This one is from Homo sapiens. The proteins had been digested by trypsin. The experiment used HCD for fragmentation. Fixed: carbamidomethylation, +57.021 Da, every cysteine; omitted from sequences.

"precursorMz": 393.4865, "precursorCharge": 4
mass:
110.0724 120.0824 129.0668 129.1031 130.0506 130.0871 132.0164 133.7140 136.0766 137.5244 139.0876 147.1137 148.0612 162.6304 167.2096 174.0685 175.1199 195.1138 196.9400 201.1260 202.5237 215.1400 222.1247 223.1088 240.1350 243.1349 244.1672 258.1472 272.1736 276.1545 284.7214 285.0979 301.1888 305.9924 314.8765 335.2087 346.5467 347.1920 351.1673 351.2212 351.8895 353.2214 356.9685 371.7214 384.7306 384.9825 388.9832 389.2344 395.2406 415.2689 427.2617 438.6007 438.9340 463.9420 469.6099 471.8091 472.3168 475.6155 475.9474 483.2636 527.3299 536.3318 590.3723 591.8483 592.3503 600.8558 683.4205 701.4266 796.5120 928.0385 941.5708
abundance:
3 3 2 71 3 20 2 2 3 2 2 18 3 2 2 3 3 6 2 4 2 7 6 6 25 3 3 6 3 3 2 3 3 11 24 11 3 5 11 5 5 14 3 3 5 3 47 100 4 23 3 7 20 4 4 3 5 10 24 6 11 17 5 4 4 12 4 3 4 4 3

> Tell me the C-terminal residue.
It is lysine (K).

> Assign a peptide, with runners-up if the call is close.
EKLEELKRVVAEK
Probability correct: 0.99

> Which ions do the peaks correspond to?
129.1031 is y1-18 | 130.0871 is y1-17 | 147.1137 is y1 | 215.1400 is int(LE-28) | 240.1350 is b2-18 | 243.1349 is int(LE) | 258.1472 is b2 | 276.1545 is y2 | 314.8765 is y8^3 | 347.1920 is y3 | 351.2212 is y6^2 | 353.2214 is b3-18 | 388.9832 is prec-18^4 | 389.2344 is prec-17^4 | 415.2689 is y7^2 | 438.6007 is y11^3 | 471.8091 is y8^2 | 475.6155 is b12^3 | 527.3299 is y9-18^2 | 536.3318 is y9^2 | 591.8483 is y10-18^2 | 592.3503 is y10-18^2 iso1 | 600.8558 is y10^2 | 683.4205 is y6-18 | 701.4266 is y6

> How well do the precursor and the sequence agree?
theoretical_mz=393.4845; error=+5.0 ppm.

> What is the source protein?
Putative RNA-binding protein Luc7-like 2 (LUC7L2, Q9Y383), residues 223 to 235.

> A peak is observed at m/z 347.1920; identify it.
Identity of m/z 347.1920: y3 - the last 3 residues (AEK), charge 1+.